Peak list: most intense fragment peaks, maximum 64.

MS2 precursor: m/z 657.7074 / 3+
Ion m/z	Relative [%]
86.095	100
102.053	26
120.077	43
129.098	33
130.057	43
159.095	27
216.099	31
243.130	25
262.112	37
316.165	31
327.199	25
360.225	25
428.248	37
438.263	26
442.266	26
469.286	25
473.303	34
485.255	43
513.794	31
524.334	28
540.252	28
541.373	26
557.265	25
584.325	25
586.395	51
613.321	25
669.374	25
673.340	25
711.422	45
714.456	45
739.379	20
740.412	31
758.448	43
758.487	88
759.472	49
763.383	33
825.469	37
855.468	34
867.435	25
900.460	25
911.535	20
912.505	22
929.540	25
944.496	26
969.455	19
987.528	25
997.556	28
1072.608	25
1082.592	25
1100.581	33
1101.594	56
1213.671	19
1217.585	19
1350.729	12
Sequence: KVSLLGWSDGGITALIAAAK
Confidence: probable
Competing matches: none
Elemental formula: C90H151N23O26
Calculated monoisotopic mass: 1970.1201 Da
Precursor mass error: -10.0 ppm
Bonds covered: 5 of 19
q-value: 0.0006
Protein: Serine hydrolase BPHL (BPHL, Q86WA6)
Taxon: Homo sapiens
Order not shown by the fragments: K1-L5, G6-G11, T13-A14, A17-K20
Peak annotations:
| m/z | ion |
|---|---|
| 360.23 | y4+ |
| 586.40 | y6+ |
| 758.49 | y8+ |
| 541.37 | b5+ |
| 1100.58 | b11+ |
| 1213.67 | b12+ |
| 485.26 | b9-NH3++ |
| 86.10 | imm(L/I) |
| 159.10 | imm(W) |

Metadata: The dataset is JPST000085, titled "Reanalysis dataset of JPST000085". Taxonomy: Homo sapiens. Sample details: strain: 585A1 induced pluripotent stem cell line; material: cells. The protease here was trypsin. Which instrument? TripleTOF 5600.